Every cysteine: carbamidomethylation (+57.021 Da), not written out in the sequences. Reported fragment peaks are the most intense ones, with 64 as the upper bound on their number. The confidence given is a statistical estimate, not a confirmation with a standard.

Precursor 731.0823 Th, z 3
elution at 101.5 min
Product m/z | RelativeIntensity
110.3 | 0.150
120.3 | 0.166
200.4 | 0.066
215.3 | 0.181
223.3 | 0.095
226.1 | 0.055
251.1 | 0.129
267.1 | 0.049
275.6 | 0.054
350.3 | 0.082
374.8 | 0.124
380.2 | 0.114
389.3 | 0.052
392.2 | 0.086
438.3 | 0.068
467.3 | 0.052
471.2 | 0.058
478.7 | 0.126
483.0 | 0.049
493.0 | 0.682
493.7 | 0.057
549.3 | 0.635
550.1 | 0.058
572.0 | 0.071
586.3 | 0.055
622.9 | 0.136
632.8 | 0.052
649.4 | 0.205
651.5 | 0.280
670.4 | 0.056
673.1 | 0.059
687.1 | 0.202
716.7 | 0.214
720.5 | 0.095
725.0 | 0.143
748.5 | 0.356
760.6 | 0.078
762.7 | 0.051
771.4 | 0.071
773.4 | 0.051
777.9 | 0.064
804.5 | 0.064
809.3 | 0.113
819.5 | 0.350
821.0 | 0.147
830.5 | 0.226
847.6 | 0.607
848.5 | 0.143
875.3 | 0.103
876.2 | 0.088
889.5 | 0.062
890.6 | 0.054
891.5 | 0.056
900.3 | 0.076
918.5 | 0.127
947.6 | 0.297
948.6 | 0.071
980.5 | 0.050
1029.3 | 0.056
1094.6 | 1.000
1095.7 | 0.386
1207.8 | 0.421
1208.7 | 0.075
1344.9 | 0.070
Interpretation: (+43.01)-RGVPPVVVHLFGAPFITWR, fair
Precursor neutral mass: 2190.225 Da
What each peak is:
819.5 → y6
947.6 → y8
1094.6 → y9
1207.8 → y10
918.5 → y16(2+)
649.4 → b6
748.5 → b7
374.8 → b7(2+)
847.6 → b8
493.0 → b9(2+)
549.3 → b10(2+)
622.9 → b11(2+)
651.5 → b12(2+)
687.1 → b13(2+)
809.3 → b15(2+)
830.5 → b8-17
720.5 → a7
110.3 → immonium H
848.5 → b8+i
948.6 → y8+i
1095.7 → y9+i
1208.7 → y10+i

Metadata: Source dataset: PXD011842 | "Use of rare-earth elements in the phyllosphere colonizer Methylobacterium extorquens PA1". Organism(s): Methylorubrum extorquens PA1. Recorded for this sample: strain: PA1; material: bacterial cells. Cleavage enzyme: trypsin. MS instrument: Orbitrap Fusion | fragmentation: HCD. Expect fragment mass errors of up to 0.5 m/z.